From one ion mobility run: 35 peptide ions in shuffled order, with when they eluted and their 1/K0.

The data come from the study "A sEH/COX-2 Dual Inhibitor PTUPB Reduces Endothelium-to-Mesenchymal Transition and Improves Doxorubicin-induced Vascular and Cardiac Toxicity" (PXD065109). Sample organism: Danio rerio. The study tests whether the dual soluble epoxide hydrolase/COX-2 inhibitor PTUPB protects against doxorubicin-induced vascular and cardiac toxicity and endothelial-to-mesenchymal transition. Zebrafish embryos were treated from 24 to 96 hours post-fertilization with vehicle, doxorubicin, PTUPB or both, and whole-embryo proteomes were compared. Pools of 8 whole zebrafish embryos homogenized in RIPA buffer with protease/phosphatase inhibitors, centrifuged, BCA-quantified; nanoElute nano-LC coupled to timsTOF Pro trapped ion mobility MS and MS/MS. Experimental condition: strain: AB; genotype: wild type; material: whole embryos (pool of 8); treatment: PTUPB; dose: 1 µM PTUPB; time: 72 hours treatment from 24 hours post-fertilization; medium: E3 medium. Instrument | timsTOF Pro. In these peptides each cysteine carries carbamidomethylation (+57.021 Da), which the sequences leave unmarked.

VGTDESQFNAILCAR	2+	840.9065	58.7	1.027
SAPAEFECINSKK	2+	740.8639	27.2	1.020
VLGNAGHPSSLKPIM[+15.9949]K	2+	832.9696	26.0	1.065
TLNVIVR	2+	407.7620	31.7	0.736
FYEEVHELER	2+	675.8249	64.4	0.959
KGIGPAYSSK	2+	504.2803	20.1	0.808
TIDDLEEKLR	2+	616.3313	64.3	0.925
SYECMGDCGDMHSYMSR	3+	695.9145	58.5	0.830
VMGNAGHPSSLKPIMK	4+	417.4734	68.3	0.768
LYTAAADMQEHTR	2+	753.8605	25.7	1.041
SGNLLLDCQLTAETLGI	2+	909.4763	66.3	1.095
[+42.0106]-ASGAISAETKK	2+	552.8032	23.2	0.863
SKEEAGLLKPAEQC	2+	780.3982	26.4	0.982
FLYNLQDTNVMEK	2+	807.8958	62.0	1.040
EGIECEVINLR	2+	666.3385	58.1	0.927
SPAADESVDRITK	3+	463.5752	23.9	0.735
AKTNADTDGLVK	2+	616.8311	21.2	0.903
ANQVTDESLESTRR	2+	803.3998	22.9	1.024
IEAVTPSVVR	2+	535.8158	53.1	0.816
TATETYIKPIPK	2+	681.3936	28.7	0.966
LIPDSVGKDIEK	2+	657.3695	62.7	0.978
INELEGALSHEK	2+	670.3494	30.0	0.958
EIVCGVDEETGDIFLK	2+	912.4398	62.4	1.079
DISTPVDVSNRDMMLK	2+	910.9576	64.2	1.091
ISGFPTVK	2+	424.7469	32.9	0.728
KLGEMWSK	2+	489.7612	27.5	0.798
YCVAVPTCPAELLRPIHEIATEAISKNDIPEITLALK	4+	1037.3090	69.3	0.971
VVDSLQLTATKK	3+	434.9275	28.8	0.745
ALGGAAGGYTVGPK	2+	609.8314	48.0	0.896
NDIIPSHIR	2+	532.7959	31.9	0.836
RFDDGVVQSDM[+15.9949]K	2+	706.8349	23.6	0.947
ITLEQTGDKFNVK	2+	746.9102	64.4	1.019
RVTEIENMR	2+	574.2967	62.6	0.861
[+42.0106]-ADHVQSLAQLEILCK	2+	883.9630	64.9	1.077
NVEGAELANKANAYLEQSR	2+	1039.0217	62.5	1.195